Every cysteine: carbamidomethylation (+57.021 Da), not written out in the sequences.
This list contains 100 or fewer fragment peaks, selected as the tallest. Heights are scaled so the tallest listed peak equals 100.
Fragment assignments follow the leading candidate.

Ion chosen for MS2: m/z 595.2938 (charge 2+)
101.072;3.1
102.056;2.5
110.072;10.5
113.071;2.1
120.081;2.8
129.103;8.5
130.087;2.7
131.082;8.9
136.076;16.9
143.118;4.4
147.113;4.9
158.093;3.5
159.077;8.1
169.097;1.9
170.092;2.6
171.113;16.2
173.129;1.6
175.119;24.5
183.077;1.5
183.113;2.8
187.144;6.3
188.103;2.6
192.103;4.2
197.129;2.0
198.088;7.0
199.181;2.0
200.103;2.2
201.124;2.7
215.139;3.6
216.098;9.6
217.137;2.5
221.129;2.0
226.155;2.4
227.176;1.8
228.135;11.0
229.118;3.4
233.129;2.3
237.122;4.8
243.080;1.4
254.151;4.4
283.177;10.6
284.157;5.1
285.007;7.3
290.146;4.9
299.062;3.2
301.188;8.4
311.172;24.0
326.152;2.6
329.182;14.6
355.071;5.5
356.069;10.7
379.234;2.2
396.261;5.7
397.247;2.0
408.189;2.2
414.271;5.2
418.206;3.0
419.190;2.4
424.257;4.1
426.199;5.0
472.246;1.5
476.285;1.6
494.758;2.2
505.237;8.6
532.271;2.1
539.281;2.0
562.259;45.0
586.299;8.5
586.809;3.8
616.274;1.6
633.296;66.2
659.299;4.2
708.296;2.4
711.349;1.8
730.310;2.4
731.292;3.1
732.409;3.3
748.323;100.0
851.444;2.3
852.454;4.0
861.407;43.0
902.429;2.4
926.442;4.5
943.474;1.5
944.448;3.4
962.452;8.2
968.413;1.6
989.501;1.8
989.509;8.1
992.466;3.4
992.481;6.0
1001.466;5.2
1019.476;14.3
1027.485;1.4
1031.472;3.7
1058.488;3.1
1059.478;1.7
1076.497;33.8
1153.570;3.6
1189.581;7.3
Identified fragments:
ion	m/z
y1 +R	175.119
y2 +D	290.146
y3 +Q	418.206
y4 +S	505.237
y5 +G	562.259
y6 +A	633.296
y7 +D	748.323
y8 +L	861.407
y9 +T	962.452
y10 +G	1019.476
y11 +G	1076.497
b2 +LG	171.113
b3 +G	228.135
b4 +T	329.182
y1-17	158.093
y6-17	616.274
y7-18	730.310
y7-17	731.292
y9-18	944.448
y10-18	1001.466
y11-18	1058.488
y11-17	1059.478
b4-18	311.172
b5-18	424.257
b6-18	539.281
a2	143.118
a4	301.188
prec	1189.581
internal GT-28	131.082
internal GT	159.077
internal TL-28	187.144
internal SQ-28	188.103
internal TL-18	197.129
internal SQ-18	198.088
internal LD-28	201.124
internal TL	215.139
internal SQ	216.098
internal LD	229.118
imm Q	101.072
Candidate: LGGTLDAGSQDR (prob. 99%)
PTMs: none
Molecular formula: C47H80N16O20
Monoisotopic mass: 1188.5735 Da
Precursor mass error: -0.4 ppm
Explained intensity: 69%
Cleavages seen: 11 of 11
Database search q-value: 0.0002
Protein's organism: Trypanosoma brucei
Measured neutral mass: 1188.573 Da
Residues whose order the peaks leave open: none

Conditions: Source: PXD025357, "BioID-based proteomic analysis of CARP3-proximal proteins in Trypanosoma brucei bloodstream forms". Source organism: Trypanosoma brucei. Experimental condition: material: cells; time: bloodstream form. The digesting enzyme was trypsin. Instrument: Q Exactive. Processing: isotope clusters collapsed and converted to charge 1; other peaks left as measured.